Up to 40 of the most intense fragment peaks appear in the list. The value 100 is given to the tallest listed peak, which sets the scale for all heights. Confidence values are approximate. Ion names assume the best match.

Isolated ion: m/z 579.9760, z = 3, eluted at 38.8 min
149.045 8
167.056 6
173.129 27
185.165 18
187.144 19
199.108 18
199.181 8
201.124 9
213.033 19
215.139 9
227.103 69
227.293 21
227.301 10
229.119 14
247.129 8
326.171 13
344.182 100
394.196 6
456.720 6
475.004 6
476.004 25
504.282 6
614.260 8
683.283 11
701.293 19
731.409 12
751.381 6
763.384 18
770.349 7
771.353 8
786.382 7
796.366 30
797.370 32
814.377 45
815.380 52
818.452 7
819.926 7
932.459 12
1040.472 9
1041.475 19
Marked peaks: 763.38 (y13++), 819.93 (y14++ +L), 185.17 (a2+)
Top hit: VLNLQHNELSQLSDK, 60%
Neutral mass: 1736.906 Da
Another precursor seems to contribute: SLM[+15.9949]DHTIPEV, 2+, precursor 579.28. Ions: 201.12 (b2+), 247.13 (y2+), 344.18 (y3+), 701.29 (b6+), 814.38 (b7+), 1040.47 (b9+)

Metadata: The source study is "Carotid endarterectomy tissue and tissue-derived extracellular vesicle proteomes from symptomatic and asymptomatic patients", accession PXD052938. The sample was taken from Homo sapiens. The proteins had been digested by trypsin. Fragmentation by HCD; spectra measured on Orbitrap Exploris 480.